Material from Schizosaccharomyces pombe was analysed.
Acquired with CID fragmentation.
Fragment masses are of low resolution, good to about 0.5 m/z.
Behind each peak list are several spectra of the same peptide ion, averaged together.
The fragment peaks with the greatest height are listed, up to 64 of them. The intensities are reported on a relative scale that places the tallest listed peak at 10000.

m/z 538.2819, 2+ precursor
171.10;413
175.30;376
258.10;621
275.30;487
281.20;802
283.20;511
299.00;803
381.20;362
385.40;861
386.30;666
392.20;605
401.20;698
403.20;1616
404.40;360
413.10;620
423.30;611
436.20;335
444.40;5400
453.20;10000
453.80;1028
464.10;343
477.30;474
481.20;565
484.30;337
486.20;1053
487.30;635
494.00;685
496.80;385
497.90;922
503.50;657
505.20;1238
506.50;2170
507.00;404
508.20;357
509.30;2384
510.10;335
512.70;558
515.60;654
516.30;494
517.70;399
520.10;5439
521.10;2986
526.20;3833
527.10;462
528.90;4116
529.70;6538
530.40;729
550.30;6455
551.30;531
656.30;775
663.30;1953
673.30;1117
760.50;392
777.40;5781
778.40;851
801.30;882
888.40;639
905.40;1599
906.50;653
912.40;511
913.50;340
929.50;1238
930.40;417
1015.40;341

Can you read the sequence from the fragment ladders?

Precursor: m/z 538.2819; charge: 2+; neutral mass: 1074.549 Da.

Reading the y ions from the C-terminus, with water plus a proton (19.018) as the start:
y2 275.30: +256.28 = perhaps K/Q + K/Q
y3 403.20: +127.90 = K/Q
y4 550.30: +147.10 = perhaps F, or M(+15.99)
y5 663.30: +113.00 = L/I
y6 777.40: +114.10 = N
y7 905.40: +128.00 = K/Q
Gap between the last y ion and the whole peptide (MH+): 170.16 = a gap that could be A + V, or G + L/I

Start at 1.007 (a proton) and follow the b series from the N-terminus:
b2 171.10: +170.09 = a gap that could be A + V, or G + L/I
b3 299.00: +127.90 = K/Q
b4 413.10: +114.10 = N
b5 526.20: +113.10 = L/I
b6 673.30: +147.10 = perhaps F, or M(+15.99)
b7 801.30: +128.00 = K/Q
b8 929.50: +128.20 = K/Q
Subtract the last b ion from the whole peptide (MH+, less water): 128.05 = K/Q

The steps fix (170.09 Da)(K/Q)NL(147.10 Da)(K/Q)(K/Q)(K/Q), where a mass stands for residues that they leave open. Any L could be I.

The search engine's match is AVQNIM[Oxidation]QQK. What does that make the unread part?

AV weighs 170.106, for the gap of 170.09.
M[Oxidation] weighs 147.035, for the gap of 147.10.
Calculated mass 1074.549 Da; observed 1074.549 Da.

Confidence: very strong
Annotated peaks: b2 171.10, y2-NH3 258.10, y2 275.30, b3-H2O 281.20, b3 299.00, y3 403.20, y3+i 404.40, b4 413.10, y7(2+) 453.20, b5-NH3 509.30, b5-NH3+i 510.10, b5 526.20, b5+i 527.10, precursor-H2O(2+) 529.70, y4 550.30, y4+i 551.30, b6-NH3 656.30, y5 663.30, b6 673.30, y6 777.40, y6+i 778.40, b7 801.30, y7-NH3 888.40, y7 905.40, y7+i 906.50, b8-NH3 912.40, b8-NH3+i 913.50, b8 929.50, b8+i 930.40